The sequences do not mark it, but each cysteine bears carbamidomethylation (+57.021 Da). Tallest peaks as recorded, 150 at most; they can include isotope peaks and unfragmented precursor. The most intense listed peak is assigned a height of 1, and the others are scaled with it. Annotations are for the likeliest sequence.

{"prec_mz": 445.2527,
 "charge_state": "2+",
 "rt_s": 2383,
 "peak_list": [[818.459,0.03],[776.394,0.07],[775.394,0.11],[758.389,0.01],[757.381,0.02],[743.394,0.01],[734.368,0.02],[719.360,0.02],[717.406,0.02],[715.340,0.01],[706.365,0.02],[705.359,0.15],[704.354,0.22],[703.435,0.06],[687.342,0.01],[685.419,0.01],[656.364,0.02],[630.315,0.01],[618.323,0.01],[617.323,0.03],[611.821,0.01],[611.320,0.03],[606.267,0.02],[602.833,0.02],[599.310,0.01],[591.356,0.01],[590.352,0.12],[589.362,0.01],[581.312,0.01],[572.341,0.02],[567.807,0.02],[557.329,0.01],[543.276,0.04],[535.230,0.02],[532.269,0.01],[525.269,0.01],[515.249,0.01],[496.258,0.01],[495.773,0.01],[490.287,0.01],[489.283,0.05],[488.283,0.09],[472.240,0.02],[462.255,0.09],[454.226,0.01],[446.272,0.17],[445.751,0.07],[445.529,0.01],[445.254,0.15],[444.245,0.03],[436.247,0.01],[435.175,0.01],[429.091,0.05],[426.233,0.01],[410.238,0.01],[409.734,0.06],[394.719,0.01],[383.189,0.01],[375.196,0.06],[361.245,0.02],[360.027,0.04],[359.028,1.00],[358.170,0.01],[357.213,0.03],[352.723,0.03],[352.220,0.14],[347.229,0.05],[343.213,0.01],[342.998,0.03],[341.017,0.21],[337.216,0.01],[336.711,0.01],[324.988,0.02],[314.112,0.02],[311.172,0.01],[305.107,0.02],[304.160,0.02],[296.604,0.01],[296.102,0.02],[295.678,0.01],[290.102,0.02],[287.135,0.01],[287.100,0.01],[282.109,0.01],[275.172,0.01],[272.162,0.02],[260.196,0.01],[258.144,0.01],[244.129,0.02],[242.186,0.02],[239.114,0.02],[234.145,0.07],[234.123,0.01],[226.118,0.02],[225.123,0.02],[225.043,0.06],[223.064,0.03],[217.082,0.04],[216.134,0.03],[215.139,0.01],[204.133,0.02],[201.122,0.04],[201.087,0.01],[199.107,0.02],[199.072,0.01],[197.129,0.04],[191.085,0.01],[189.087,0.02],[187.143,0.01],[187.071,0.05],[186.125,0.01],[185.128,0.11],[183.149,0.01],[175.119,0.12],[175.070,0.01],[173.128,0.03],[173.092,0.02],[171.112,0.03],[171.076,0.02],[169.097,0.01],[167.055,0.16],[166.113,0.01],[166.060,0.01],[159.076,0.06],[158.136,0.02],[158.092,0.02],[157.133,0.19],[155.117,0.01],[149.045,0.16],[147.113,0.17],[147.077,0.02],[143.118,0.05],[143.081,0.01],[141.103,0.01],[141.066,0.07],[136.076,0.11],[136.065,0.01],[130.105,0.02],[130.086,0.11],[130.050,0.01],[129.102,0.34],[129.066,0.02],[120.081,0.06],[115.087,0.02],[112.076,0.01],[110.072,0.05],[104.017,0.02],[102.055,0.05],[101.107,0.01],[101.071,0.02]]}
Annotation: 147.113 (y1) | 234.145 (y2) | 347.229 (y3) | 462.255 (y4) | 590.352 (y5) | 295.678 (y5^2) | 703.435 (y6) | 352.220 (y6^2) | 818.459 (y7) | 409.734 (y7^2) | 187.071 (b2) | 543.276 (b5) | 656.364 (b6) | 743.394 (b7) | 129.102 (y1-18) | 130.086 (y1-17) | 216.134 (y2-18) | 444.245 (y4-18) | 572.341 (y5-18) | 685.419 (y6-18) | 343.213 (y6-18^2) | 525.269 (b5-18) | 159.076 (a2) | 272.162 (a3) | 436.247 (parent-18^2) | 445.254 (parent^2) | 357.213 (int(DLK)) | 472.240 (int(DLKD)) | 101.107 (imm K) | 130.105 (y1-18 iso1) | 352.723 (y6^2 iso1) | 410.238 (y7^2 iso1) | 591.356 (y5 iso1)
Leading candidate: ADLKDLSK
ID confidence: 0.99
Close rivals: nothing close
PTMs: none | Molecular formula: C38H68N10O14 | Theoretical neutral mass: 888.4916 Da | Precursor error: -0.9 ppm | Explained intensity: 27% | Bond coverage: 7 of 7 | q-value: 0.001

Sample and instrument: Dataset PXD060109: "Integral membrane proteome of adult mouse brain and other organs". The sample under study is from Mus musculus. Experimental condition: genotype: wild type; material: skeletal muscle; extract: integral membrane fraction (carbonate-extracted); time: adult. enzyme=trypsin.